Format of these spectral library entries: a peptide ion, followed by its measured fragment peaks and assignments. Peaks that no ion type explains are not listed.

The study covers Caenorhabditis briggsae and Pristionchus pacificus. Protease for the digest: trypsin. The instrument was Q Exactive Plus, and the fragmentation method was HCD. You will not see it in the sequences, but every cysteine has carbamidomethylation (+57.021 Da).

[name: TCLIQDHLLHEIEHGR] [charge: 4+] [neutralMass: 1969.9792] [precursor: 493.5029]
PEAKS
175.119/14.55% y1
199.181/69.82% int(LI-CO)
227.175/20.31% int(LI)
232.140/16.09% y2
234.091/32.84% a2
246.127/52.10% int(CL-CO)
251.151/14.05% int(HL)
262.086/74.90% b2
274.123/27.10% int(CL)
306.168/13.51% y5++
361.684/9.05% y6-H2O++
366.178/7.37% int(DHL)
369.200/39.31% y3
375.170/13.42% b3
439.218/35.91% y7++
468.241/15.84% y15++++
468.492/11.56% y15++++ M+1
489.249/27.32% precursor-NH3++++
495.251/21.55% y12+++
495.758/23.06% y8++
498.242/54.98% y4
532.947/93.21% y13+++
552.305/22.96% y9++
570.641/95.70% y14+++
611.327/46.70% y5
616.319/10.14% b5
620.831/38.60% y10++
623.986/56.01% y15+++
678.344/53.52% y11++
733.372/32.62% y12-H2O++
733.863/69.87% y12-NH3++
740.369/36.18% y6
742.375/100.00% y12++
798.915/55.57% y13++
877.430/37.40% y7
990.516/16.39% y8
1103.599/7.02% y9
$$$$
Confidence: high, 99%